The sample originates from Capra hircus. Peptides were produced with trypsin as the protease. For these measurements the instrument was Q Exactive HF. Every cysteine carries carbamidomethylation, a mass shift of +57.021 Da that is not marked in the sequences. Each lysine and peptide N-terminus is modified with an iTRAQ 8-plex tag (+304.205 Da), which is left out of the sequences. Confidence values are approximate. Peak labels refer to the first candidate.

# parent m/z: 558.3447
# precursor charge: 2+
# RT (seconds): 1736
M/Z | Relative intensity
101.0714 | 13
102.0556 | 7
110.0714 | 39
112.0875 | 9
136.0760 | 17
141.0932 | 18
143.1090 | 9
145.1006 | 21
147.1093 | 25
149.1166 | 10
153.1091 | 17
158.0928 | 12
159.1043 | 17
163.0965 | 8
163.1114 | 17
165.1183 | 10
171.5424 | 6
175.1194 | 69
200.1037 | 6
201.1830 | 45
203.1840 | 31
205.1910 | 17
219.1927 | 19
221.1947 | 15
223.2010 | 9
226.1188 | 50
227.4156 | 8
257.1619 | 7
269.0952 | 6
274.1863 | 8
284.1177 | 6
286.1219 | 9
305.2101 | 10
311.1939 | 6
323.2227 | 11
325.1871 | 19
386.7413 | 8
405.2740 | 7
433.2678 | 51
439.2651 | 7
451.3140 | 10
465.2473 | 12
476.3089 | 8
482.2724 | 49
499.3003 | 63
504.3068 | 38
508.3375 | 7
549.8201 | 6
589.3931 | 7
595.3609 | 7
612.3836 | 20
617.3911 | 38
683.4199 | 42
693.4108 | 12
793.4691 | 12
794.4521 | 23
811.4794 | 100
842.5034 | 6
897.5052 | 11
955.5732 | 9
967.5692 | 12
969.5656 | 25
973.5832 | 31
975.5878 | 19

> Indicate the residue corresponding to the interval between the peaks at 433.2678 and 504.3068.
A residue mass of 71.0371, that of alanine (A), matches the observed gap of 71.0390.

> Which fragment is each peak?
- 101.0714: Imm-Q
- 112.0875: Imm-R-NH3
- 158.0928: y(1)-NH3
- 175.1194: y(1)
- 257.1619: y(2)-NH3
- 274.1863: y(2)
- 305.2101: cleaved tag
- 325.1871: int(PQV)
- 405.2740: a(1)
- 433.2678: b(1)
- 476.3089: a(2)
- 482.2724: y(4)-NH3
- 499.3003: y(4)
- 504.3068: b(2)
- 589.3931: a(3)
- 595.3609: y(5)-NH3
- 612.3836: y(5)
- 617.3911: b(3)
- 683.4199: y(6)
- 842.5034: b(5)

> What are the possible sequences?
- QALPQVR [fairly high, 90%]

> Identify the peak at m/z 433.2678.
That's b(1) at m/z 433.2678, in other words the first residue (Q), charge 1+.